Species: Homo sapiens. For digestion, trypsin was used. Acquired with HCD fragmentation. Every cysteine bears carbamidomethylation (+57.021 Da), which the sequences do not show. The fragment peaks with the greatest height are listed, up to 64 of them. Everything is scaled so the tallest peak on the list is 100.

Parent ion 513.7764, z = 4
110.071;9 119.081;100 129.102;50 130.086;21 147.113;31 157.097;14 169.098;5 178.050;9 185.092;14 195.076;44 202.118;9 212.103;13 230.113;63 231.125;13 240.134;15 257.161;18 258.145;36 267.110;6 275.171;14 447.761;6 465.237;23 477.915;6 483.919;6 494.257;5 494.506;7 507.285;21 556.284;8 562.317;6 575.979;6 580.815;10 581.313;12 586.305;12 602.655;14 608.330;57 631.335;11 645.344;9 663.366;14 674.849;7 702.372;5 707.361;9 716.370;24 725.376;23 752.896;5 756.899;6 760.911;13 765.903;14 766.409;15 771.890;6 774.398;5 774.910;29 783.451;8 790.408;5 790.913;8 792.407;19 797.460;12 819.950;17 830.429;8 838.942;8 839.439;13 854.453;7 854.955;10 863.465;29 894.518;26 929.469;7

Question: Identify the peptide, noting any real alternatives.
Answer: TQPSSQRPLKHETSTVQK (confident)

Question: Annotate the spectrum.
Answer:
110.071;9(immonium H) 119.081;100(none) 129.102;50(y1-H2O) 130.086;21(y1-NH3) 147.113;31(y1) 157.097;14(none) 169.098;5(none) 178.050;9(none) 185.092;14(none) 195.076;44(none) 202.118;9(a2) 212.103;13(b2-H2O) 230.113;63(b2) 231.125;13(none) 240.134;15(none) 257.161;18(y2-H2O) 258.145;36(y2-NH3) 267.110;6(none) 275.171;14(y2) 447.761;6(none) 465.237;23(y8^2) 477.915;6(none) 483.919;6(none) 494.257;5(none) 494.506;7(none) 507.285;21(none) 556.284;8(int. PSSQR) 562.317;6(y5) 575.979;6(y15^3) 580.815;10(none) 581.313;12(none) 586.305;12(none) 602.655;14(none) 608.330;57(y16^3) 631.335;11(none) 645.344;9(none) 663.366;14(y6) 674.849;7(none) 702.372;5(none) 707.361;9(none) 716.370;24(none) 725.376;23(none) 752.896;5(none) 756.899;6(none) 760.911;13(none) 765.903;14(none) 766.409;15(none) 771.890;6(none) 774.398;5(y7-H2O) 774.910;29(none) 783.451;8(none) 790.408;5(none) 790.913;8(none) 792.407;19(y7) 797.460;12(none) 819.950;17(y14^2) 830.429;8(none) 838.942;8(none) 839.439;13(none) 854.453;7(y15-H2O^2) 854.955;10(y15-NH3^2) 863.465;29(y15^2) 894.518;26(none) 929.469;7(y8)

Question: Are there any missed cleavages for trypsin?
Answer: 1 (after K10).

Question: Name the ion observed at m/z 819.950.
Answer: Peak m/z 819.950 -> y14^2: the last 14 residues (SQRPLKHETSTVQK), charge 2+.